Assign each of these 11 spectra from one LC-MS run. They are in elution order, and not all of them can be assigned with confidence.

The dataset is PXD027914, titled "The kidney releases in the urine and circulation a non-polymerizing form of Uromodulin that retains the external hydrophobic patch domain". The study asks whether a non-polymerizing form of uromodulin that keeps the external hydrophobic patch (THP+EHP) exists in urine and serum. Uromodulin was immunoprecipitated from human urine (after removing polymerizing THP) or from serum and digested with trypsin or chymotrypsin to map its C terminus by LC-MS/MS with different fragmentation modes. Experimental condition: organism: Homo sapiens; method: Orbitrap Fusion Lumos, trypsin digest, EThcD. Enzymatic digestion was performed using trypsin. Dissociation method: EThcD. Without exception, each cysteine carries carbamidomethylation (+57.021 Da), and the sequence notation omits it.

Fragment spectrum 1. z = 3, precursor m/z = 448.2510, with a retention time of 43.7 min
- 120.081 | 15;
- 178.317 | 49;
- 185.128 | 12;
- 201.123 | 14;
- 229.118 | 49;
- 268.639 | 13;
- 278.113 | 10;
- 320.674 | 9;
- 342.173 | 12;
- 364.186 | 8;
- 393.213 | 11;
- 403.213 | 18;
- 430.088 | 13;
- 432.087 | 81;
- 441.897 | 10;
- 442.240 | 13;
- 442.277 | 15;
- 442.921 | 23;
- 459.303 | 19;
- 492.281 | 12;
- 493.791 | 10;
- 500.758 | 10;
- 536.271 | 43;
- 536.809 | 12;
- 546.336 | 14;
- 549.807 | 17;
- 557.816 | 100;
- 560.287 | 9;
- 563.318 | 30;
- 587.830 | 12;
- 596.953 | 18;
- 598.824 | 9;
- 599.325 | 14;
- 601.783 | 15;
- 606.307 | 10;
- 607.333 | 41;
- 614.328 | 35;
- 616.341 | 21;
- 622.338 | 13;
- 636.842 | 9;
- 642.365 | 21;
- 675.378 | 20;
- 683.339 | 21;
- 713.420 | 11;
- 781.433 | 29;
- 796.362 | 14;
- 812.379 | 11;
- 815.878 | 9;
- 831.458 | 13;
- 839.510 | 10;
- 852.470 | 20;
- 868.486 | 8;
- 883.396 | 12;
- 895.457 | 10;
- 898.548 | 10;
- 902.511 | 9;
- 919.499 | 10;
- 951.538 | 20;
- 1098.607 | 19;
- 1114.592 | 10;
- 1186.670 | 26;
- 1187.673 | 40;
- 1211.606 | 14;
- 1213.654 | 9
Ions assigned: 868.486 (y(8)), 557.816 (y(10)^2+ +FV), 622.338 (y(11)^2+ +E), 442.240 (z(4)), 781.433 (z(7) +NPK), 852.470 (z(8) +A), 951.538 (z(9) +V), 1098.607 (z(10) +F), 549.807 (z(10)^2+), 614.328 (z(11)^2+ +E), 229.118 (b(2) +VE), 500.758 (b(9)^2+), 598.824 (b(11)^2+ +PV), 393.213 (c(3) +VEF), 492.281 (c(4) +V), 563.318 (c(5) +A), 902.511 (c(8) +NPK), 1114.592 (c(10) +DP), 1213.654 (c(11) +V), 607.333 (c(11)^2+), 201.123 (a(2)), 120.081 (immonium F), 599.325 (b(11)^2+ isotope)
Potential peptides:
1. VEFVANPKDPVK (0.98)
Calculated monoisotopic mass: 1341.7293 Da | Precursor mass error: +1.4 ppm | Matched intensity: 42% | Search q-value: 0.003

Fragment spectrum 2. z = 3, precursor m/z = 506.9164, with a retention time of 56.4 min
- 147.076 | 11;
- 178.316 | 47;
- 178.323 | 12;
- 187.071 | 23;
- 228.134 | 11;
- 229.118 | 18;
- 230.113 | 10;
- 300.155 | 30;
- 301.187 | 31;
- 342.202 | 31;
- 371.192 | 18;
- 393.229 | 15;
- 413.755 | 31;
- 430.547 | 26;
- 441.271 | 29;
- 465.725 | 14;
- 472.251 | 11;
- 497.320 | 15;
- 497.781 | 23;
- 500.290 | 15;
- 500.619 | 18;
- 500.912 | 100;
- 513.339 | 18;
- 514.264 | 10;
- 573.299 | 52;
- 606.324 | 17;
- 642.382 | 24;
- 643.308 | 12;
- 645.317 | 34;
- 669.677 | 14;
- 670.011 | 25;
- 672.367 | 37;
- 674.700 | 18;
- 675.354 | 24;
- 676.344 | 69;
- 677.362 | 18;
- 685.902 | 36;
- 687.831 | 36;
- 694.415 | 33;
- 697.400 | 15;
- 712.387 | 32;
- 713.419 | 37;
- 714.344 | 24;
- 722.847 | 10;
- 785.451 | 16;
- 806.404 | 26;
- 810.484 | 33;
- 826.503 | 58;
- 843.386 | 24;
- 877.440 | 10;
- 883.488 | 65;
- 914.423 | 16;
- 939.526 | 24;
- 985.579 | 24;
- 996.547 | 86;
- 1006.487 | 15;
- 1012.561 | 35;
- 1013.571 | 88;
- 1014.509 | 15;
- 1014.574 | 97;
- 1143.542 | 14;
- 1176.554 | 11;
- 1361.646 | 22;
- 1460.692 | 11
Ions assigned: 465.725 (y(8)^2+), 645.317 (y(11)^2+ +PYV), 430.547 (y(11)^3+), 514.264 (z(4)), 643.308 (z(5) +E), 714.344 (z(6) +A), 843.386 (z(7) +E), 914.423 (z(8) +A), 1176.554 (z(10) +YV), 687.831 (z(12)^2+ +TP), 230.113 (b(2) +QT), 606.324 (c(5)), 677.362 (c(6) +A), 806.404 (c(7) +E), 877.440 (c(8) +A), 1006.487 (c(9) +E), 1143.542 (c(10) +H), 1361.646 (c(12) +FA), 500.912 (precursor-H2O^3+)
Potential peptides:
1. QTPYVAEAEHFAR (0.99)
Calculated monoisotopic mass: 1517.7263 Da | Precursor mass error: +0.7 ppm | Matched intensity: 24% | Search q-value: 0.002
Probably mixed in: GELAEVLGPK (2+), giving 187.071 (b(2)), 300.155 (b(3)), 301.187 (y(3)), 371.192 (b(4)), 513.339 (y(5)), 642.382 (y(6)), 712.387 (b(7)), 713.419 (y(7)), 826.503 (y(8))

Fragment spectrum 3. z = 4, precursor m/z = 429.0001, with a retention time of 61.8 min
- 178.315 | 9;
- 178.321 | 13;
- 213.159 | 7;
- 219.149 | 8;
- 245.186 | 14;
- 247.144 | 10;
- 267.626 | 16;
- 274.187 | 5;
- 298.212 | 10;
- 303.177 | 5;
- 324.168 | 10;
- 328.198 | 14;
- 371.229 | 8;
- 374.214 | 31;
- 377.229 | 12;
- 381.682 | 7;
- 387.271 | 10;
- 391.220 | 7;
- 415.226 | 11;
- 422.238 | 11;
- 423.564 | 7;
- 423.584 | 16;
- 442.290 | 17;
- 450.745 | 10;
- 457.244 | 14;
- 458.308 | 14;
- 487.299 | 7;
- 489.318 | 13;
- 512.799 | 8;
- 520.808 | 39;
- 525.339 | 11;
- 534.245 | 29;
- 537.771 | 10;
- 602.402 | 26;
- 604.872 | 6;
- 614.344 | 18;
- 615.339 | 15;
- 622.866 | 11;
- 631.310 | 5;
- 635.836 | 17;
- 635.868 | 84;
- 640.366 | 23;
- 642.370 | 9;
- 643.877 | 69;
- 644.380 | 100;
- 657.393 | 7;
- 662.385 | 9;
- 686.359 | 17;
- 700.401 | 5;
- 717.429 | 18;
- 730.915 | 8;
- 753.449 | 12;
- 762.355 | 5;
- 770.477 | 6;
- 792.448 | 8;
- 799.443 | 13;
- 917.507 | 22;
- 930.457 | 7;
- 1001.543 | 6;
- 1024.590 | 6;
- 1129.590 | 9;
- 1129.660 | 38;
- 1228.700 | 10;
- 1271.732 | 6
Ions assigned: 371.229 (y(10)^3+), 487.299 (z(4)), 604.872 (z(11)^2+), 662.385 (z(12)^2+ +D), 730.915 (z(13)^2+ +H), 799.443 (z(14)^2+ +H), 391.220 (c(3) +VHH), 614.344 (c(11)^2+), 792.448 (c(14)^2+ +DLK)
Potential peptides:
1. VHHDIPLIGIDDLKK (0.40)
Probably mixed in: IVQALDLCAQR (3+), giving 213.159 (b(2)), 303.177 (y(2)), 374.214 (y(3)), 525.339 (b(5)), 534.245 (y(4)), 640.366 (b(6)), 753.449 (b(7)), 762.355 (y(6))

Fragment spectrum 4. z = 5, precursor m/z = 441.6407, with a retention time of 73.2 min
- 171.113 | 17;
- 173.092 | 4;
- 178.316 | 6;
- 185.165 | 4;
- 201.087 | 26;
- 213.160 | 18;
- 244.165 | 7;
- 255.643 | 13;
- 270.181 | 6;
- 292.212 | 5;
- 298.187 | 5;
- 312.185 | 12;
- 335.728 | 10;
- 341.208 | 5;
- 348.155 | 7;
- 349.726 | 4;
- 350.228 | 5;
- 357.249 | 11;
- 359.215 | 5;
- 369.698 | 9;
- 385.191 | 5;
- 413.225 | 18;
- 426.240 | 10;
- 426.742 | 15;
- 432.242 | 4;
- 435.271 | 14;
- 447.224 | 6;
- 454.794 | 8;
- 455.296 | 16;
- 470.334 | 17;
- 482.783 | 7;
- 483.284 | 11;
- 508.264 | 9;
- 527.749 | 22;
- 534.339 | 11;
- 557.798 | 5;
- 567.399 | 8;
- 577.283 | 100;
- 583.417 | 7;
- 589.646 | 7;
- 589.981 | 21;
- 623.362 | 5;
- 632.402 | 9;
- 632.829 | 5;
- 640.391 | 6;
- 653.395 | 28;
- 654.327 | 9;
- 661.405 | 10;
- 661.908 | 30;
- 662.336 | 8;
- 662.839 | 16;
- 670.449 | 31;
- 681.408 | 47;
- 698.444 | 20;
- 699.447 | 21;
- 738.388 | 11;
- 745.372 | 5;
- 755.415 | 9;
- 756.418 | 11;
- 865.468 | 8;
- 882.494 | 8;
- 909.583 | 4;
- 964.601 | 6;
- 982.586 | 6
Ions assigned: none
Potential peptides: unassigned
Seems to contain ions of: RQGAPLDIILPK (3+), giving 244.165 (y(2)), 357.249 (y(3)), 413.225 (b(4)), 470.334 (y(4)), 583.417 (y(5)), 623.362 (b(6)), 698.444 (y(6)), 738.388 (b(7))

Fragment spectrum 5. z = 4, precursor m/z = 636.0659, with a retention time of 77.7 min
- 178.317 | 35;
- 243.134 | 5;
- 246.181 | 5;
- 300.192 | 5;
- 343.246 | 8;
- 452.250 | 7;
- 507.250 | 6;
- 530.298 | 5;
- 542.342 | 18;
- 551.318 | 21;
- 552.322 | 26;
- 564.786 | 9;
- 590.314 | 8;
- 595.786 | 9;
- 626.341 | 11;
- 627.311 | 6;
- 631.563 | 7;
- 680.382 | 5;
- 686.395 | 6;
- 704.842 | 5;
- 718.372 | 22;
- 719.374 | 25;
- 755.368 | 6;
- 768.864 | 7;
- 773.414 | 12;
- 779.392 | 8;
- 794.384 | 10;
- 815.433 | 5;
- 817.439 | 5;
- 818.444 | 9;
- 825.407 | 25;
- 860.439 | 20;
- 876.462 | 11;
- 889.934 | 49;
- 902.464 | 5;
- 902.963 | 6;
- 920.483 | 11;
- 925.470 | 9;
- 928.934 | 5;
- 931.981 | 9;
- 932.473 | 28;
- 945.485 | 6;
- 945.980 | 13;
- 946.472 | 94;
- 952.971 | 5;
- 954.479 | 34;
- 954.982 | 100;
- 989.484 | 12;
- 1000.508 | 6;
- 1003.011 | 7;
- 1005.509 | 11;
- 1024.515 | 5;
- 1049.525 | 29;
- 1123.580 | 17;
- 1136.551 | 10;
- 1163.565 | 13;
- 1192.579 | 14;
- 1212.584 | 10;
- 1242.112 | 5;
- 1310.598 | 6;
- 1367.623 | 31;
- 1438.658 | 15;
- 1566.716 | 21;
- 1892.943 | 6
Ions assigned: none
Potential peptides: no confident match

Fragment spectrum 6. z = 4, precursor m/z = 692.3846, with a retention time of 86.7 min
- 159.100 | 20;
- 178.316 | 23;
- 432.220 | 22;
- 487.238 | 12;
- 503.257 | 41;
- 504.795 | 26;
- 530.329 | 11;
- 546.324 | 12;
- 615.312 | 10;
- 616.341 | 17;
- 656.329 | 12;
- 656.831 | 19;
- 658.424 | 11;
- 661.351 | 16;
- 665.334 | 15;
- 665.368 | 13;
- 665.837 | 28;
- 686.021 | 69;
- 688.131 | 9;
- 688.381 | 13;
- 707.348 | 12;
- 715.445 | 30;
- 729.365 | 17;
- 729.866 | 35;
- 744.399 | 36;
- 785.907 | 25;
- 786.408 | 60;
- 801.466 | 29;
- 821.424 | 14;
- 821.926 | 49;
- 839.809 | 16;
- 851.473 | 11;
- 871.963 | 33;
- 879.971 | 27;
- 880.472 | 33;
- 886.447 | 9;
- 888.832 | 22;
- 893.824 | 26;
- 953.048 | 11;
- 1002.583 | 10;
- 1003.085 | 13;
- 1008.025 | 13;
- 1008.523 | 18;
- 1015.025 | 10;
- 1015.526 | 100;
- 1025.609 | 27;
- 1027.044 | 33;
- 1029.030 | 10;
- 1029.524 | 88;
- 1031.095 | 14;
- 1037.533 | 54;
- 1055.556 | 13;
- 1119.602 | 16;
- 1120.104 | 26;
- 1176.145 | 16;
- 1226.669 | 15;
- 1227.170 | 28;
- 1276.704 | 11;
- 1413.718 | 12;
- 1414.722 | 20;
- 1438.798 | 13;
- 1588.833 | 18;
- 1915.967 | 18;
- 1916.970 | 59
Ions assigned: none
Potential peptides: unidentified

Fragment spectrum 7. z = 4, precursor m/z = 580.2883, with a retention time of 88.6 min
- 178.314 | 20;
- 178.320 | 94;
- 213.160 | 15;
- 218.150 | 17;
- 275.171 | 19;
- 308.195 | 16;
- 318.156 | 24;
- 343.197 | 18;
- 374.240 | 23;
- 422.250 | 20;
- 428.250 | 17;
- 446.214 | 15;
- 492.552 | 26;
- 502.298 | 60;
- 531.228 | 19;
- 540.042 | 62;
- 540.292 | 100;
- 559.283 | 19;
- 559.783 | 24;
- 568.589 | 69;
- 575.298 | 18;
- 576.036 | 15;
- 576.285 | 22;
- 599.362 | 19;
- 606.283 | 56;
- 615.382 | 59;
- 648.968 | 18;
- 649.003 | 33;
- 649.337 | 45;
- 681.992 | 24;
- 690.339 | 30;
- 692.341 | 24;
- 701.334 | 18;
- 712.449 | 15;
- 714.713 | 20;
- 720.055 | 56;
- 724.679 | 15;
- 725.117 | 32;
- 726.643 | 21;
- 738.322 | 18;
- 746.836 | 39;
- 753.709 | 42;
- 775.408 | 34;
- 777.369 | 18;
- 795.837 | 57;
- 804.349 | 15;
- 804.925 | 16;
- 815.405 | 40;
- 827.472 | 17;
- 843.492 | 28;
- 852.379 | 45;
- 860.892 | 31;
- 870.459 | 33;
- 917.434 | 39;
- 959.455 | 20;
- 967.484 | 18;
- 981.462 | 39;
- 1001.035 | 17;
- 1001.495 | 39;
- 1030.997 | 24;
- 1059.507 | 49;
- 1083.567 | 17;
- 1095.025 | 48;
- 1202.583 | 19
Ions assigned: 218.150 (y(2) +AK), 275.171 (y(3) +G), 374.240 (y(4) +V), 502.298 (y(5) +Q), 615.382 (y(6) +L), 308.195 (y(6)^2+), 843.492 (y(8) +DL), 422.250 (y(8)^2+), 599.362 (z(6)), 712.449 (z(7) +L), 827.472 (z(8) +D), 1202.583 (z(11) +DME), 815.405 (z(15)^2+), 1001.495 (z(18)^2+ +QLM), 738.322 (b(12)^2+), 492.552 (b(12)^3+), 795.837 (b(13)^2+ +D), 852.379 (b(14)^2+ +L), 568.589 (b(14)^3+), 606.283 (b(15)^3+ +L), 648.968 (b(16)^3+ +Q), 681.992 (b(17)^3+ +V), 724.679 (b(19)^3+ +GA), 318.156 (c(2) +YH), 446.214 (c(3) +Q), 690.339 (c(5) +LM), 777.369 (c(6) +S), 559.283 (c(9)^2+ +RPS), 746.836 (c(12)^2+ +DME), 804.349 (c(13)^2+ +D), 860.892 (c(14)^2+ +L), 917.434 (c(15)^2+ +L), 981.462 (c(16)^2+ +Q), 1030.997 (c(17)^2+ +V), 1059.507 (c(18)^2+ +G), 1095.025 (c(19)^2+ +A), 559.783 (c(9)^2+ isotope)
Potential peptides:
1. YHQLMSRPSDMEDLLQVGAK (0.98)
Calculated monoisotopic mass: 2317.1195 Da | Precursor mass error: +2.0 ppm | Matched intensity: 57% | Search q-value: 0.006

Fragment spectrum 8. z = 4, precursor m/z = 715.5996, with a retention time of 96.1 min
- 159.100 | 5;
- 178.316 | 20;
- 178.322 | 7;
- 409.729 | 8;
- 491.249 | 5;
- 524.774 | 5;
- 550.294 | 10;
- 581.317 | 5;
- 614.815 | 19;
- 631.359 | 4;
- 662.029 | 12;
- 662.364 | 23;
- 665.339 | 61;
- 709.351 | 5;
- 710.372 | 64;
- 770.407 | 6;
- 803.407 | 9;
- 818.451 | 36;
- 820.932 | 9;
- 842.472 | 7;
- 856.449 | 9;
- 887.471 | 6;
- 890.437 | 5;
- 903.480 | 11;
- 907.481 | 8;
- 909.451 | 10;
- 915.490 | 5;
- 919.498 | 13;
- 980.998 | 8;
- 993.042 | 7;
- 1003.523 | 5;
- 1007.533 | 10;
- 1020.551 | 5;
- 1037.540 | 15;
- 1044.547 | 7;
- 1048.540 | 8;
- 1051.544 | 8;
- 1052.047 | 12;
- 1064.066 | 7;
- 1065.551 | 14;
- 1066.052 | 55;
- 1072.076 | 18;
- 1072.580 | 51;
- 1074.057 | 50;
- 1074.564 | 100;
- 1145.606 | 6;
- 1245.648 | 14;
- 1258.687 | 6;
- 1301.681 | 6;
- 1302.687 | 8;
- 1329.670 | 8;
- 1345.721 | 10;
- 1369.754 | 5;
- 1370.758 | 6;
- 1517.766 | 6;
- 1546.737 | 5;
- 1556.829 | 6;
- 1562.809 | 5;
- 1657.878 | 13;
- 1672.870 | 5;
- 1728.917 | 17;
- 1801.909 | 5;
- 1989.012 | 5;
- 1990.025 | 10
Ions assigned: none
Potential peptides: none found

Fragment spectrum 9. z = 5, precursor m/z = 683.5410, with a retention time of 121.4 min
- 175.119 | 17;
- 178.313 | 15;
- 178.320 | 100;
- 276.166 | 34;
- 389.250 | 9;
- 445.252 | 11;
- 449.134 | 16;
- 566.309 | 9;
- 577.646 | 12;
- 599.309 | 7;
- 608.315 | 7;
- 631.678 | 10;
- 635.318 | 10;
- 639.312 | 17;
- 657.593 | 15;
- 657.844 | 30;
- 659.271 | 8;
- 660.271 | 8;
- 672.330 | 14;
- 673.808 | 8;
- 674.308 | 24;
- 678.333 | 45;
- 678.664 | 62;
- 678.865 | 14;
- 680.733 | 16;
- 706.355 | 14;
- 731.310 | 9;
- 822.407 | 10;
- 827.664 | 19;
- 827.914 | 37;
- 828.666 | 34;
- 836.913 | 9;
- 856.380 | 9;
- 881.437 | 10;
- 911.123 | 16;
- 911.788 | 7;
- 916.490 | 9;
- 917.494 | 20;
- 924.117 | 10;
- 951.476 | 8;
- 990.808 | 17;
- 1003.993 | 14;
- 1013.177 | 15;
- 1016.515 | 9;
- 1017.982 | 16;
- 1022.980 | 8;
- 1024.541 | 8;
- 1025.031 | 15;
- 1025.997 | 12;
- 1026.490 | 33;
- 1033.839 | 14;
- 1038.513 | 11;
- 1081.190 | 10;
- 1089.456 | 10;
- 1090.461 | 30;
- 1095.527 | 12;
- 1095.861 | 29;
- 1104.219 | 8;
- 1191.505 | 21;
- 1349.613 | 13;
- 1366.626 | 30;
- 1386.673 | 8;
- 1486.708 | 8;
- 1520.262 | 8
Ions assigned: none
Potential peptides: unidentified

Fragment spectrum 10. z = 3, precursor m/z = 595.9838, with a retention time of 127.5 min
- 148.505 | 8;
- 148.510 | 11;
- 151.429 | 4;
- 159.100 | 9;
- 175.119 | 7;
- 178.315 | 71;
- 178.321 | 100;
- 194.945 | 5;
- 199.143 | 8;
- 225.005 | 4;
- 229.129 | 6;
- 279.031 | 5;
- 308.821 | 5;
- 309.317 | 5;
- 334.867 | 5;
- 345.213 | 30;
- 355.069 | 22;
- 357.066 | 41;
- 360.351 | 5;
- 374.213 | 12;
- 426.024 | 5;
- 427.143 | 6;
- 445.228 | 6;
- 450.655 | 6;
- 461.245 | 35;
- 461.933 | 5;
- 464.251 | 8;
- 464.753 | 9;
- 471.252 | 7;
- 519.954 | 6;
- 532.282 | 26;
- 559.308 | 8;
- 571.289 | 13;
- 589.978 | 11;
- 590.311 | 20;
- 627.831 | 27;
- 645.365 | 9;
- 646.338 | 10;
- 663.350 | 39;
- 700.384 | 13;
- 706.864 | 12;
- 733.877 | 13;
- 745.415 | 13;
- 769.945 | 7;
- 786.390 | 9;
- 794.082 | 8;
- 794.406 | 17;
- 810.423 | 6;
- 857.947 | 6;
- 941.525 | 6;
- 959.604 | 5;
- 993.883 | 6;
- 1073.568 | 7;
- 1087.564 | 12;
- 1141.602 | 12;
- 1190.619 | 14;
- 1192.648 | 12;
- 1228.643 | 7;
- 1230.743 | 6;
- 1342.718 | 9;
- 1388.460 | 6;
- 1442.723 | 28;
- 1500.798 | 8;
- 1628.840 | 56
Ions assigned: 175.119 (y(1) +R), 374.213 (y(3) +AQ), 461.245 (y(4) +S), 532.282 (y(5) +A), 645.365 (y(6) +L), 794.406 (y(15)^2+), 159.100 (z(1) +R), 445.228 (z(4) +SAQ), 700.384 (z(7) +ALA), 1141.602 (z(11)), 1228.643 (z(12) +S), 1442.723 (z(14) +DV), 786.390 (z(15)^2+ +E), 199.143 (b(2) +VV), 345.213 (c(3) +VVE), 559.308 (c(5) +DV), 646.338 (c(6) +S), 1087.564 (c(10)), 1342.718 (c(13) +ALA), 1500.798 (c(15) +SA), 1628.840 (c(16) +Q), 589.978 (precursor-H2O^3+), 590.311 (precursor-NH3^3+)
Potential peptides:
1. VVEDVSQLAEALASAQR (0.99)
Calculated monoisotopic mass: 1784.9268 Da | Precursor mass error: +1.5 ppm | Matched intensity: 40% | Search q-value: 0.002

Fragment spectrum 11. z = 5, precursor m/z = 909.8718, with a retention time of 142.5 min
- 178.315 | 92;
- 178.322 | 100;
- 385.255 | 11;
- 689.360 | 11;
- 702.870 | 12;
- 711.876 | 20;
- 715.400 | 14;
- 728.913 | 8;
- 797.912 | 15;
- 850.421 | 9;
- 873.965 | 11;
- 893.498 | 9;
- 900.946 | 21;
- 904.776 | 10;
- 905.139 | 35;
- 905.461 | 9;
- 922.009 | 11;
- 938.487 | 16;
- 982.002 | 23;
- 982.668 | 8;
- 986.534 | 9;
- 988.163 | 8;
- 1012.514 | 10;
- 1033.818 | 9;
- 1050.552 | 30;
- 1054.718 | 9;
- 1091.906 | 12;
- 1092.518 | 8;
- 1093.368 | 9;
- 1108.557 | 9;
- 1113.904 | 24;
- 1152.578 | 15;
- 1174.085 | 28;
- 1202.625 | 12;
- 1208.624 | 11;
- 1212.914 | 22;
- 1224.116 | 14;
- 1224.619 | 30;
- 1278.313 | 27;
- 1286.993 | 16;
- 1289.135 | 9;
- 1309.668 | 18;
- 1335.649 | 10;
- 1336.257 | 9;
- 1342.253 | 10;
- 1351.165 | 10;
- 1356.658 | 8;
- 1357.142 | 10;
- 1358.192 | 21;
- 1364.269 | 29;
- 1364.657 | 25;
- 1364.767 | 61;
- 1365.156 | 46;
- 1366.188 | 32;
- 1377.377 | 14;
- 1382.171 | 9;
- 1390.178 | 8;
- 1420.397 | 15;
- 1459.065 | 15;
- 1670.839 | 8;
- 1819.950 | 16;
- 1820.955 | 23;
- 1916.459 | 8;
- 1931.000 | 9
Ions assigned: none
Potential peptides: unknown